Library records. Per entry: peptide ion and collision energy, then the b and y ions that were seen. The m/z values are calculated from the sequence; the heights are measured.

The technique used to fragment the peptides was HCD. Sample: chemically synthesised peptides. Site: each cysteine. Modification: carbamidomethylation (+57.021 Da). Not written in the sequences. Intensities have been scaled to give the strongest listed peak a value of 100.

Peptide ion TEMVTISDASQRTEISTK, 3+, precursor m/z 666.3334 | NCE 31
147.113 11 y1+
231.098 84 b2+
248.160 10 y2+
335.193 15 y3+
362.138 27 b3+
448.277 9 y4+
461.206 5 b4+
560.801 14 y10++
618.315 5 y11++
660.317 7 b12++
661.831 40 y12++
678.367 1 y6+
718.373 24 y13++
768.897 100 y14++
818.431 52 y15++
883.951 61 y16++
948.473 5 y17++
962.527 1 y8+
1049.559 4 y9+
1120.596 5 y10+
1235.623 5 y11+
1319.626 2 b12+
1322.655 10 y12+
1536.786 2 y14+

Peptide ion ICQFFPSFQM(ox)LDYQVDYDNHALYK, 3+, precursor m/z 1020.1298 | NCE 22
147.113 1 y1+
274.122 25 b2+
310.176 2 y2+
402.181 17 b3+
423.260 1 y3+
494.297 1 y4+
512.248 1 y8++
549.249 17 b4+
569.762 2 y9++
619.296 2 y10++
696.317 30 b5+
745.399 2 y6+
764.857 2 y12++
793.370 2 b6+
822.370 2 y13++
860.426 2 y7+
878.912 2 y14++
952.430 2 y15++
1016.459 3 y16++
1023.489 3 y8+
1027.471 2 b8+
1089.994 2 y17++
1133.510 4 y18++
1138.516 4 y9+
1182.036 100 y19++
1237.585 3 y10+
1255.570 24 y20++
1329.104 16 y21++
1365.643 2 y11+
1393.134 11 y22++
1528.707 2 y12+

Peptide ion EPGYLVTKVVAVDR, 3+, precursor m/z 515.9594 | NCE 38
175.119 63 y1+
195.111 1 y3++
230.629 1 y4++
280.164 1 y5++
284.124 1 b3+
290.146 11 y2+
389.214 23 y3+
393.745 15 y7++
444.269 12 y8++
460.251 93 y4+
493.803 8 y9++
550.345 9 y10++
559.320 100 y5+
631.877 1 y11++
658.388 71 y6+
660.388 7 y12++
786.483 20 y7+
887.531 34 y8+
986.599 9 y9+
1099.683 2 y10+

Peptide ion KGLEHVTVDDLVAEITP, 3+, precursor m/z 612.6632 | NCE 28
116.071 100 y1+
217.118 38 y2+
332.692 5 b6++
383.216 6 b7++
547.777 17 b10++
604.320 64 b11++
653.854 53 b12++
664.378 5 b6+
689.372 75 b13++
704.870 7 y13++
753.894 87 b14++
810.436 15 b15++
860.959 17 b16++
1207.632 8 b11+
1306.700 6 b12+

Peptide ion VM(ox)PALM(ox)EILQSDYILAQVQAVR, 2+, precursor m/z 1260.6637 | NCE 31
175.119 37 y1+
247.111 43 b2+
274.187 8 y2+
345.224 13 y3+
415.201 20 b4+
473.283 45 y4+
528.285 20 b5+
572.352 32 y5+
675.320 8 b6+
700.410 40 y6+
771.447 62 y7+
804.363 18 b7+
884.531 63 y8+
917.447 22 b8+
997.615 18 y9+
1030.531 18 b9+
1137.612 29 y20++
1160.679 46 y10+
1275.706 32 y11+
1362.738 100 y12+
1490.796 80 y13+
1603.880 84 y14+
1716.964 20 y15+
1846.007 13 y16+
1993.042 7 y17+

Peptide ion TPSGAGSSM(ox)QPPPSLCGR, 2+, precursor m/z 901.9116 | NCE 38
175.119 3 y1+
199.108 7 b2+
232.140 4 y2+
286.140 2 b3+
343.161 5 b4+
392.171 7 y3+
414.198 6 b5+
471.220 2 b6+
505.255 5 y4+
506.256 1 y9++
558.252 1 b7+
592.287 4 y5+
645.284 1 b8+
689.340 14 y6+
786.393 30 y7+
851.388 1 y17++
883.445 100 y8+
920.378 2 b10+
1011.504 9 y9+
1158.539 2 y10+
1245.571 2 y11+
1389.625 2 y13+